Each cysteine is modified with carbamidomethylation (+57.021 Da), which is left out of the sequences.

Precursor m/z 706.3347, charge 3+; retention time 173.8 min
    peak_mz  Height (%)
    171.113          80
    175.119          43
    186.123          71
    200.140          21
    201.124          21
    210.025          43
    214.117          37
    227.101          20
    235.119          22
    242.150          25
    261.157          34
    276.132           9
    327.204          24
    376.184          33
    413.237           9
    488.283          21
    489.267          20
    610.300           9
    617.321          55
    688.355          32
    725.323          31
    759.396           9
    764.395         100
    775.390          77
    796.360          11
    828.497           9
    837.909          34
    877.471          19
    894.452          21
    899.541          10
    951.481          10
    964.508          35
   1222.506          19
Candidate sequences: {"HPFDIDANDGASIFQIDNK": "confident, 99%"}
Formula: C93H137N25O32 | Explained intensity: 38% | Bond coverage: 11 of 18 | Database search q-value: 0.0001 | Taxon: Pseudomonas putida | Measured neutral mass: 2115.982 Da | Stretches of unproven order: H1-P2, F3-I5, N8-A11, N18-K19
Ions assigned:
764.395: y6
617.321: y5
964.508: y8
261.157: y2
376.184: y3
725.323: b6
235.119: b2
489.267: y4
1222.506: b12-H2O
877.471: y7
796.360: b7
610.300: b5

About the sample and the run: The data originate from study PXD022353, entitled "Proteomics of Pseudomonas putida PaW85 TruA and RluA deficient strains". Organism(s): Pseudomonas putida KT2440. Sample conditions: strain: PaW85 (KT2440 isogenic); material: whole cells; genotype: rluA deletion; medium: M9 glucose + casamino acids; time: mid-log phase. Proteolysis was carried out with trypsin. The measurements were made on LTQ Orbitrap XL.